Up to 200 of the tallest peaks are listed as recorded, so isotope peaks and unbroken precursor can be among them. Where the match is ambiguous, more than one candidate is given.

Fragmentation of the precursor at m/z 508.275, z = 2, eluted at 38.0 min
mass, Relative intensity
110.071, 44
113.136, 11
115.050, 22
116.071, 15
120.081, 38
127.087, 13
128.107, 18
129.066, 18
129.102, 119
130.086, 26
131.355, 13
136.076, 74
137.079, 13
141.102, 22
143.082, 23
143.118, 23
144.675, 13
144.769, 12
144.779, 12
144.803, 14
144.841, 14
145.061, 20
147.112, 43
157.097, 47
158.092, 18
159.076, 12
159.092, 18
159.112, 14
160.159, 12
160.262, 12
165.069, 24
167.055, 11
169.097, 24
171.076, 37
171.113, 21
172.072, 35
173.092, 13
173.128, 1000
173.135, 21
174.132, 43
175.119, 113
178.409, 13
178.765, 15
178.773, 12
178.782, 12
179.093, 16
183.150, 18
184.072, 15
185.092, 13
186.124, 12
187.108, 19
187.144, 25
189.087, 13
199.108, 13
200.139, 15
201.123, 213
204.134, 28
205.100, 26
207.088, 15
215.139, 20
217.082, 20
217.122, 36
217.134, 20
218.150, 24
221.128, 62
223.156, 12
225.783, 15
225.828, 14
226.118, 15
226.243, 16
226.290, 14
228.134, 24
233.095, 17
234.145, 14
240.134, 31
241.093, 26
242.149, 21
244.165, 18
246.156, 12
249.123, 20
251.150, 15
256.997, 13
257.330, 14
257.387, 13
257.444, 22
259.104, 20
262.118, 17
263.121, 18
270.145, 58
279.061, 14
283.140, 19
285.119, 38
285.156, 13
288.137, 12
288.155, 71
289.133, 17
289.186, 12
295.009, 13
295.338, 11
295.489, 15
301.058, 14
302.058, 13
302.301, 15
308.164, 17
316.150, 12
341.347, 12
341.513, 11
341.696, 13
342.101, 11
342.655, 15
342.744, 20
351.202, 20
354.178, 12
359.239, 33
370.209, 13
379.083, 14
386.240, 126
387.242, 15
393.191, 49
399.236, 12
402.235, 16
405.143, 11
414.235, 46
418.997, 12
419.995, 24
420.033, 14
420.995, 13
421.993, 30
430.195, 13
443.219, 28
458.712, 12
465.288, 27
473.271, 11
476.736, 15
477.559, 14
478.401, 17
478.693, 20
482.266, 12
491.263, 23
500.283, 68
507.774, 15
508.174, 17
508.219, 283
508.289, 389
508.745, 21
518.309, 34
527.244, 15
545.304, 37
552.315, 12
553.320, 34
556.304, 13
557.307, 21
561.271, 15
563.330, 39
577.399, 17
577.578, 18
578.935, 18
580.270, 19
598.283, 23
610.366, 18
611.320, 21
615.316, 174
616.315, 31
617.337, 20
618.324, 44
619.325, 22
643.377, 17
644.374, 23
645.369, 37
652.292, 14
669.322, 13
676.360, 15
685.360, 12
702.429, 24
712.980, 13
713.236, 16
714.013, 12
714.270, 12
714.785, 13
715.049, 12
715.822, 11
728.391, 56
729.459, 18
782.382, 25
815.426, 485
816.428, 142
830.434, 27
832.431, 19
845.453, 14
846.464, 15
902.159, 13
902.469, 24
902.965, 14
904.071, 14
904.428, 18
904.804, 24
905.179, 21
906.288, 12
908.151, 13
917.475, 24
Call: SISLDNPAAK (almost certain)
Monoisotopic mass: 1014.5346 Da; Matched intensity: 42%; Bonds covered: 8 of 9; Protein: CCT-beta (A0A0F7STE9); Residues: 64-73; Measured neutral mass: 1014.535 Da
Assigned peaks:
- 129.102: y1-H2O
- 130.086: y1-NH3
- 141.102: int(PA-CO)
- 143.082: int(AA)
- 147.112: y1
- 169.097: int(PA)
- 173.128: a2
- 174.132: a2 iso1
- 200.139: y2-H2O
- 201.123: b2
- 218.150: y2
- 240.134: int(PAA)
- 270.145: b3-H2O
- 283.140: int(NPA)
- 288.155: b3
- 289.186: y3
- 316.150: int(SLD)
- 354.178: int(NPAA)
- 386.240: y4
- 387.242: y4 iso1
- 430.195: int(SLDN)
- 500.283: y5
- 598.283: y6-NH3
- 615.316: y6
- 616.315: y6 iso1
- 728.391: y7
- 815.426: y8
- 816.428: y8 iso1

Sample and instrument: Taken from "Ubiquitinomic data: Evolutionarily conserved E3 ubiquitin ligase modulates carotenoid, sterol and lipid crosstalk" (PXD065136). Sample: Phaffia rhodozyma. Sample details: strain: CBS 6938; genotype: wild type; material: cells; time: 12 h culture; extract: K-ε-GG ubiquitin remnant peptide enrichment. The protein sample was treated with trypsin for digestion. Acquired on Q Exactive HF-X with HCD.